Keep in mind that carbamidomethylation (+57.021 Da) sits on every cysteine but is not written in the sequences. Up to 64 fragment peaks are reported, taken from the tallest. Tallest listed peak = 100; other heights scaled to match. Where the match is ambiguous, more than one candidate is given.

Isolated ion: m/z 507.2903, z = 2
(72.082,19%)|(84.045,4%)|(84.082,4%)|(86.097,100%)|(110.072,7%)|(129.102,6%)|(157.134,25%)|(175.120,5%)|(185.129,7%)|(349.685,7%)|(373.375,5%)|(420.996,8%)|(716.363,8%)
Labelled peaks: 175.120 y1 +R; 716.363 y6; 185.129 b2 +AL; 349.685 y6-H2O²⁺; 157.134 a2; 84.045 immonium E-H2O; 86.097 immonium L/I
Peptide matches:
1. ALIQEIGNR: fairly high, 90%
Mods: none | Formula: C43H76N14O14 | Theoretical neutral mass: 1012.5665 Da | Bond coverage: 3 of 8 | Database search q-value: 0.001 | Protein's organism: Bacillus subtilis | Observed mass: 1012.566 Da | Order taken from the database: A1-L2, Q4-N8

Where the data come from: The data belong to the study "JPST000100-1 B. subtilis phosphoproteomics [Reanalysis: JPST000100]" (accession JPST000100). The biological material was derived from Bacillus subtilis. Sample details: extract: phosphopeptide enrichment. Digestion: trypsin. Instrument of acquisition: TripleTOF 5600.